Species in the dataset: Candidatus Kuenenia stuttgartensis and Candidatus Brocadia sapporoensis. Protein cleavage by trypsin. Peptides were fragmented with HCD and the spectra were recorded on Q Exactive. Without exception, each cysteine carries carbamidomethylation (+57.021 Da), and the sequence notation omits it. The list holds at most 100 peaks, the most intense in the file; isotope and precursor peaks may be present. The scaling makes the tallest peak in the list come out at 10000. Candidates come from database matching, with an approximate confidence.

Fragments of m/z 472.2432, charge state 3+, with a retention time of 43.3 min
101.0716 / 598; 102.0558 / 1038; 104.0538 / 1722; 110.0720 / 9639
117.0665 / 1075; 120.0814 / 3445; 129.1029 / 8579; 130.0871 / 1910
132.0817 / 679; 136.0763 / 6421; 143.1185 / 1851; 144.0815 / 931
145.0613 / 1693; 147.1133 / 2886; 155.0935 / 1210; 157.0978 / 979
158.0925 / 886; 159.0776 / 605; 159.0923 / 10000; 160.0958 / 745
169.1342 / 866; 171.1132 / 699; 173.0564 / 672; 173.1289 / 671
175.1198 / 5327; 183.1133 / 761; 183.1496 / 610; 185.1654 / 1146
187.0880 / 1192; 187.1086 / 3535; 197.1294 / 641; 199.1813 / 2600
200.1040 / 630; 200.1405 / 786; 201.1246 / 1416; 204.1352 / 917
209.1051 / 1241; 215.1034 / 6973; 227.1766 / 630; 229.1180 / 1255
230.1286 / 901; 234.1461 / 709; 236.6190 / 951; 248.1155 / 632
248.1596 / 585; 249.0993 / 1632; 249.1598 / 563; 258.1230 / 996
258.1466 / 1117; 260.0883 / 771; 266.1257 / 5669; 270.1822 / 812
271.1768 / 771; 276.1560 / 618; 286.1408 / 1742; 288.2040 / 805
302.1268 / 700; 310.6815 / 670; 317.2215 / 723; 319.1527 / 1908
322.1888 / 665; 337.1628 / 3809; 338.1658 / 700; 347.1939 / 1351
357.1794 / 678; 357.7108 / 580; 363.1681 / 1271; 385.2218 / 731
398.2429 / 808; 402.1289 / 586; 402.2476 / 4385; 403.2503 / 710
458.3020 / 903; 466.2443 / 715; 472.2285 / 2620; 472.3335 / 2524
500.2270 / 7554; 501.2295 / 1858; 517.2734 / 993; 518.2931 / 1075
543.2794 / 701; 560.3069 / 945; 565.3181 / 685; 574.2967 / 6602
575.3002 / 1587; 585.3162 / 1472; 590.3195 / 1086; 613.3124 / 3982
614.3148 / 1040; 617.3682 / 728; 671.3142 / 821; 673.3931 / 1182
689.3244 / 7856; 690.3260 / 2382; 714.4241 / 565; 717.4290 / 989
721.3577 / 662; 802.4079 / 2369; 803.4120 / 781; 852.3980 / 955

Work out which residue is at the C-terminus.
Arginine, written R.

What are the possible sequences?
HQAYILDGDNIR, 99%

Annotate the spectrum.
101.07: imm Q, 110.07: imm H, 136.08: imm Y, 158.09: y1-NH3, 173.06: internal DG, 175.12: y1, 199.18: internal IL-CO, 200.10: internal QA, 201.12: internal LD-CO, 227.18: internal IL, 229.12: internal LD, 248.12: b2-H2O, 249.10: b2-NH3, 266.13: b2, 271.18: y2-NH3, 286.14: internal LDG, 288.20: y2, 319.15: b3-H2O, 337.16: b3, 338.17: b3 isotope, 363.17: internal QAY, 385.22: y3-NH3, 402.13: internal DGDN, 402.25: y3, 403.25: y3 isotope, 472.23: a4, 500.23: b4, 501.23: b4 isotope, 517.27: y4, 574.30: y5, 575.30: y5 isotope, 585.32: a5, 613.31: b5, 614.31: b5 isotope, 671.31: y6-H2O, 689.32: y6, 690.33: y6 isotope, 802.41: y7, 803.41: y7 isotope
Probably mixed in: SGLAHVMMGSVAEK (3+), giving 145.06: b2, 147.11: y1, 258.15: b3, 276.16: y2, 347.19: y3, 466.24: b5, 590.32: y6, 721.36: y7, 852.40: y8